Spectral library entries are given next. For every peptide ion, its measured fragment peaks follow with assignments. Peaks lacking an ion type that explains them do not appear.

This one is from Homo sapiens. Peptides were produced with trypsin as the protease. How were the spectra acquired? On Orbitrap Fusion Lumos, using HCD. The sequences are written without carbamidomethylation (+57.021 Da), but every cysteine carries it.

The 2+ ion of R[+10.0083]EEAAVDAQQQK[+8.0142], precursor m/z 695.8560
137.116	13	y1-H2O
155.127	14	y1
200.103	3	internal-AQ
257.124	8	internal-QQ
265.175	11	y2-H2O
266.159	21	y2-NH3
283.186	15	y2
315.131	5	internal-DAQ
333.676	4	b6 2+
391.190	9	b7 2+
393.233	13	y3-H2O
394.219	19	y3-NH3
411.245	8	y3
425.202	8	b3
426.709	10	b8 2+
496.241	6	b4
522.275	6	y4-NH3
554.768	5	b10 2+
567.277	18	b5
593.315	5	y5-NH3
610.340	30	y5
618.794	4	b11 2+
638.350	8	a6
666.341	35	b6
686.847	27	prec-H2O 2+
687.344	54	prec-NH3 2+
725.370	10	y6
781.373	100	b7
824.430	5	y7
852.411	35	b8
952.473	17	a9
966.510	5	y9
980.469	67	b9
1080.535	19	a10
1091.503	4	b10-NH3
1108.529	51	b10
1208.591	8	a11
1224.587	4	y11
1236.587	20	b11
Probability correct: 99%

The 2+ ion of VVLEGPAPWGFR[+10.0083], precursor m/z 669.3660
120.080	14	imm F
155.081	5	internal-GP
159.092	6	imm W
171.149	46	a2
185.127	11	y1
185.165	8	internal-VL-CO
199.143	50	b2
213.159	5	internal-VL
215.139	16	internal-LE-CO
243.133	17	internal-LE
300.156	8	internal-LEG
312.228	11	b3
342.203	5	internal-VLE
441.271	5	b4
575.299	4	y4
672.351	38	y5
743.389	6	y6
840.440	54	y7
897.462	100	y8
1008.498	6	y9-H2O
1026.505	62	y9
1139.588	53	y10
Probability correct: 99%

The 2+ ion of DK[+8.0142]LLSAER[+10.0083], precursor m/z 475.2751
131.081	11	internal-SA-CO
159.076	15	internal-SA
173.128	5	internal-LS-CO
185.127	18	y1
201.123	8	internal-LS
234.133	28	b2-H2O
252.143	20	b2
337.232	5	a3
347.217	16	b3-H2O
365.228	19	b3
385.207	5	y3
417.762	8	y7 2+
466.265	8	prec-H2O 2+
472.240	48	y4
478.311	5	b4
585.323	96	y5
698.408	100	y6
Probability correct: 99%

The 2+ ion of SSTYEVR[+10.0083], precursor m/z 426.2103
136.076	26	imm Y
147.077	29	a2
157.061	5	b2-H2O
175.072	16	b2
185.128	29	y1
237.124	22	internal-TY-CO
247.108	6	internal-TY-H2O
258.109	8	b3-H2O
265.119	10	internal-TY
284.196	60	y2
288.655	7	y4 2+
293.114	4	internal-YE
394.162	6	internal-TYE
395.226	8	y3-H2O
413.240	63	y3
576.303	100	y4
659.337	7	y5-H2O
677.350	90	y5
746.368	5	y6-H2O
764.381	16	y6
Probability correct: 99%

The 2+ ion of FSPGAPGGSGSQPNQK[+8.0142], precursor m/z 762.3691
120.080	5	imm F
207.112	5	a2
226.118	31	internal-PGA
313.150	5	internal-SQP
432.226	5	a5
442.210	7	b5-H2O
460.221	8	b5
477.253	4	y4-NH3
494.282	21	y4
532.765	37	y11 2+
568.283	7	y12 2+
645.322	49	y14 2+
709.377	4	y6
753.374	5	prec-H2O 2+
766.396	6	y7
967.473	14	y10
1046.513	5	y11-H2O
1047.498	7	y11-NH3
1064.523	100	y11
1192.576	12	y13
1289.623	5	y14
Probability correct: 99%

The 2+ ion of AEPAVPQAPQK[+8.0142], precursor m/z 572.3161
155.127	3	y1
173.092	11	a2
201.087	7	b2
268.166	27	internal-PAV
297.157	3	internal-PQA
298.141	5	b3
338.698	4	y6 2+
369.178	8	b4
380.240	15	y3
451.277	7	y4
468.248	3	b5
472.278	33	y9 2+
563.312	3	prec-H2O 2+
564.316	5	internal-PAVPQA
676.389	100	y6
775.458	18	y7
846.495	11	y8
943.546	20	y9
Probability correct: 99%